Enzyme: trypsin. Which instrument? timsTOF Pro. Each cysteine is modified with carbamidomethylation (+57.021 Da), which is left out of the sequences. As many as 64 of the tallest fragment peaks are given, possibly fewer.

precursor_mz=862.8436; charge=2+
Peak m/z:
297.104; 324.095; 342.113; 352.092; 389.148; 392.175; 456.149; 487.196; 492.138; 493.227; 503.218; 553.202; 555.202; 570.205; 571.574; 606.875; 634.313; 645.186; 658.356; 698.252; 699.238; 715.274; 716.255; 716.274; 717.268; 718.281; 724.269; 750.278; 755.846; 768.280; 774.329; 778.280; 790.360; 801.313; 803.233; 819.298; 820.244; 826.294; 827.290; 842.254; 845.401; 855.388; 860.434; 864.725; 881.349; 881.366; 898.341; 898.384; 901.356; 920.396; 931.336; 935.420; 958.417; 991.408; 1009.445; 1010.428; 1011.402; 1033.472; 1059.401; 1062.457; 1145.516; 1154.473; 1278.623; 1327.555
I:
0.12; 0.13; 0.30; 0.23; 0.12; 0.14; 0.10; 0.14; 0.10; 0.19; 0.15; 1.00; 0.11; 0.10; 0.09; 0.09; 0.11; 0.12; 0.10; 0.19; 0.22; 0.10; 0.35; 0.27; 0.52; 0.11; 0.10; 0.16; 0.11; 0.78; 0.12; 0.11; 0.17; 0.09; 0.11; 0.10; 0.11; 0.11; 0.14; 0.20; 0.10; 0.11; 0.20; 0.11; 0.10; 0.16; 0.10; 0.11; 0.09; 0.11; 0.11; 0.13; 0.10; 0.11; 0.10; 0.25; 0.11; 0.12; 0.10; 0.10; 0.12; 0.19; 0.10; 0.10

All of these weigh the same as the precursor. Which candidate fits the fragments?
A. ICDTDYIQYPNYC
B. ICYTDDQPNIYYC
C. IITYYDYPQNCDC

A - ICDTDYIQYPNYC. Matched b and y ions per candidate: 8 for A, 2 for B and 0 for C.

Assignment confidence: 99%
Fragment matches: 342.113 (y2), 456.149 (y3), 553.202 (y4), 716.274 (y5), 389.148 (b3), 768.280 (b6), 881.366 (b7), 1009.445 (b8), 699.238 (y5-NH3), 827.290 (y6-NH3), 750.278 (b6-H2O), 991.408 (b8-H2O), 1154.473 (b9-H2O), 492.138 (int. CDTD), 493.227 (int. TDYI)